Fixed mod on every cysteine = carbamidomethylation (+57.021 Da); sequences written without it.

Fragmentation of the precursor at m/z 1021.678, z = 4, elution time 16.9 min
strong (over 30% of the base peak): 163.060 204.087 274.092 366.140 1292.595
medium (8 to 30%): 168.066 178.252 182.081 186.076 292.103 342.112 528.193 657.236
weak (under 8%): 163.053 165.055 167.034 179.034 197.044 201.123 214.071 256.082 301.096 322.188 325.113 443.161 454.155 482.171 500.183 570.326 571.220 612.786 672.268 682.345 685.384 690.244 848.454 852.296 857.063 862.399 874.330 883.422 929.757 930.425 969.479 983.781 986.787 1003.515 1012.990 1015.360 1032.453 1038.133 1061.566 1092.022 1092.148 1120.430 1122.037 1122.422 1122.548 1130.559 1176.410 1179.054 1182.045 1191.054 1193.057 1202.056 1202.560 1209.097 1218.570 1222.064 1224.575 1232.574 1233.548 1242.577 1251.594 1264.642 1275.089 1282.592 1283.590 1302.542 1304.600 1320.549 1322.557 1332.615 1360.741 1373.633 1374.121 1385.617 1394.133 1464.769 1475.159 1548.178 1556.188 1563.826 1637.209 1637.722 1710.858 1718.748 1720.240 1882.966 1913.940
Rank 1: STGKPTLYNVSLVM[Oxidation]SDTAGTCY plus an N-glycan near 1703 Da; its composition is open
Certainty: probable
Measured neutral mass: 4082.683 Da
What each peak is: 168.066 -> ox HexNAc-2H2O, 182.081 -> y1, 186.076 -> ox HexNAc-H2O, 201.123 -> int SL, 204.087 -> ox HexNAc, 342.112 -> y2, 366.140 -> ox HexHexNAc, 443.161 -> y3, 482.171 -> y4-H2O, 500.183 -> y4, 528.193 -> ox Hex2HexNAc, 571.220 -> y5, 672.268 -> y6, 685.384 -> b7, 848.454 -> b8, 874.330 -> y8, 929.757 -> Y2+++, 983.781 -> Y3+++, 1061.566 -> b10, 1120.430 -> y10, 1191.054 -> Y0++, 1292.595 -> Y1++, 1302.542 -> y12-H2O, 1320.549 -> y12, 1360.741 -> b13, 1394.133 -> Y2++, 1475.159 -> Y3++, 1556.188 -> Y4++, 1637.209 -> Y5++, 1637.722 -> Y5++ M+1

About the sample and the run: Sample source (organism): Homo sapiens. The digest was prepared with trypsin. Setup: Orbitrap Fusion Lumos, HCD.